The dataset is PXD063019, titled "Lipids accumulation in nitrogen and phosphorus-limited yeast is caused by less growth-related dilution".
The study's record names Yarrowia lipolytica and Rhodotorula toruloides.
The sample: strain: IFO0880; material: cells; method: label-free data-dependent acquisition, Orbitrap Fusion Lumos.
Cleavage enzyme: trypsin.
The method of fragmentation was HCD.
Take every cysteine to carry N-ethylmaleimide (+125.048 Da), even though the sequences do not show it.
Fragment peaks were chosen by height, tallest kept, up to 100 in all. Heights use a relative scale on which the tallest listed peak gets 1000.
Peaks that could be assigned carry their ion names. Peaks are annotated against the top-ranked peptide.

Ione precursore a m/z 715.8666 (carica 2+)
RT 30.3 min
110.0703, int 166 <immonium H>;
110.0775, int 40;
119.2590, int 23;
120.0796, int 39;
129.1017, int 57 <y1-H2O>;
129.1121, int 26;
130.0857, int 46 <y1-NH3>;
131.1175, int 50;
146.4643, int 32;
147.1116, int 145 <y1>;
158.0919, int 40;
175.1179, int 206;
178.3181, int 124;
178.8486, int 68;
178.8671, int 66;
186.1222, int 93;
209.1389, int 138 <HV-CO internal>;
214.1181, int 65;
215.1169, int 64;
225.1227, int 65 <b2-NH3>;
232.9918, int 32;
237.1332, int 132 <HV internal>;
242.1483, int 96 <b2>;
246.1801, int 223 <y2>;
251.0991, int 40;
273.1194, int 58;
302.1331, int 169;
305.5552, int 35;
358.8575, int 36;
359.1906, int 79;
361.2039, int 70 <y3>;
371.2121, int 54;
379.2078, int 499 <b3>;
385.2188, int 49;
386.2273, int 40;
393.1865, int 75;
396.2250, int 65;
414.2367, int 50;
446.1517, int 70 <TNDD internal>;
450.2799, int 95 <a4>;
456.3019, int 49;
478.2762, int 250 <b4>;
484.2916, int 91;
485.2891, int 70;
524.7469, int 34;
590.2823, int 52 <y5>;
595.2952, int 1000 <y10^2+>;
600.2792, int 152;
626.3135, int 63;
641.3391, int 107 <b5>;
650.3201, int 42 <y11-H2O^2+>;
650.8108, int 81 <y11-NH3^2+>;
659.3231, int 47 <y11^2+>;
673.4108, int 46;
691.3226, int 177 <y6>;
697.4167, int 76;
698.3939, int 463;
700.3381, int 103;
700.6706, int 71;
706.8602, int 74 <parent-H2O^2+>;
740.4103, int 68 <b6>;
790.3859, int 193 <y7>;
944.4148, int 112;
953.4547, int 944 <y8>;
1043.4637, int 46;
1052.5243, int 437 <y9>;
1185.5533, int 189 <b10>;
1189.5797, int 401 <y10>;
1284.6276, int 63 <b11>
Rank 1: LQHVYVTNDDVK
Confidence: 99%
Lower-ranked matches: nothing close
Mods: none
Formula: C63H99N17O21
Mass error: -1.0 ppm
Bond coverage: 10 of 11
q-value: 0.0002
Residues whose order the peaks leave open: N8-D9